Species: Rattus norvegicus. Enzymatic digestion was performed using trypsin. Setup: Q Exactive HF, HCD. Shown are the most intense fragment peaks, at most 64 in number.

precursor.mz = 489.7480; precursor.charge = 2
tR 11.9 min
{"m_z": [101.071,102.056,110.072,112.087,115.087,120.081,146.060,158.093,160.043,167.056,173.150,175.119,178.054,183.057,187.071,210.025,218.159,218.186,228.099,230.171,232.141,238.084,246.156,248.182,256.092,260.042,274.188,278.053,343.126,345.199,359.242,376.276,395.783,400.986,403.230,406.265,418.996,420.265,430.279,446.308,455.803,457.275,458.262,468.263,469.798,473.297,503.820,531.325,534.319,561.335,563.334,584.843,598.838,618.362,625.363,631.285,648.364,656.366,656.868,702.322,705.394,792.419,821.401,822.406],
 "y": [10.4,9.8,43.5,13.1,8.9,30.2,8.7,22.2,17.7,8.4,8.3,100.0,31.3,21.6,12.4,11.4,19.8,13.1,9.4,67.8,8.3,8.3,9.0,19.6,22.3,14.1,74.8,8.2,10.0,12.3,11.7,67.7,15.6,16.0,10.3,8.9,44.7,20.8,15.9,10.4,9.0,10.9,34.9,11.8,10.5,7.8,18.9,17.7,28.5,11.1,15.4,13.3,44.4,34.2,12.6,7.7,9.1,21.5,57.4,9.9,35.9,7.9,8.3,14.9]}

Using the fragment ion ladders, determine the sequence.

The neutral mass of the precursor (m/z 489.7480, 2+) is 977.481 Da.

Here is the y series, read from the C-terminus and starting from water plus a proton (19.018):
y1 175.119: +156.101 = R
y2 246.156: +71.037 = A
y3 359.242: +113.086 = L/I
y4 430.279: +71.037 = A
y5 531.325: +101.046 = T
y6 618.362: +87.037 = S
y7 705.394: +87.032 = S
y8 792.419: +87.025 = S
What is left from the last y ion to MH+: 186.07 = a gap consistent with W, or A + D, or E + G

These steps get as far as [gap 186.07]SSSTALAR, leaving the gaps open. Each L may be isoleucine.

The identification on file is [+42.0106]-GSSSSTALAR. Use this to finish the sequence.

Gap 186.07 -> [+42.0106]-GS (186.064)
The peptide's calculated mass is 977.478 Da.

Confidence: secure, 99%
Fragment ions:
175.119  y1
705.394  y7
618.362  y6
256.092  b3-H2O
158.093  y1-NH3
531.325  y5
430.279  y4
112.087  imm. R-NH3
187.071  b2
359.242  y3
343.126  b4-H2O
246.156  y2
792.419  y8